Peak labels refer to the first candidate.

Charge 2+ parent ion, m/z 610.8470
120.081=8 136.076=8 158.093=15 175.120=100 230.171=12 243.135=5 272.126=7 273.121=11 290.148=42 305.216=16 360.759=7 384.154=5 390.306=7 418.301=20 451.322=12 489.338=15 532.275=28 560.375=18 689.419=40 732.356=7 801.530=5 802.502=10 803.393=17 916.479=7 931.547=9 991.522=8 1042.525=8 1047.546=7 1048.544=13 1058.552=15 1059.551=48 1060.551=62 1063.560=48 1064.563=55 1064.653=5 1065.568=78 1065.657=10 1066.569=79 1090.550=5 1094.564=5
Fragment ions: 175.120 is y1; 290.148 is y2; 689.419 is b4; 532.275 is y4; 418.301 is b1; 560.375 is b3; 803.393 is y7; 305.216 is whole tag; 489.338 is b2; 158.093 is y1-NH3; 273.121 is y2-NH3; 802.502 is b5; 931.547 is b6; 390.306 is a1; 272.126 is internal AAE; 732.356 is y6
Putative IDs:
#1 [TMTpro]-LAAELEDR [high]
Modifications: a TMTpro tag on the N-terminus
Matched intensity: 41%
Cleavages seen: 7 of 7
Protein match: Regulation of nuclear pre-mRNA domain-containing protein 1B (Rprd1b, Q9CSU0)
Taxon: Mus musculus
Measured neutral mass: 1219.679 Da
Order not shown by the fragments: none

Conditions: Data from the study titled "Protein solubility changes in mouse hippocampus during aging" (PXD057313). The origin of the sample is Mus musculus. Sample details: run type: fraction series; material: hippocampus; fraction: 27. The proteins underwent trypsin digestion. Recorded with HCD fragmentation (instrument: Orbitrap Exploris 480).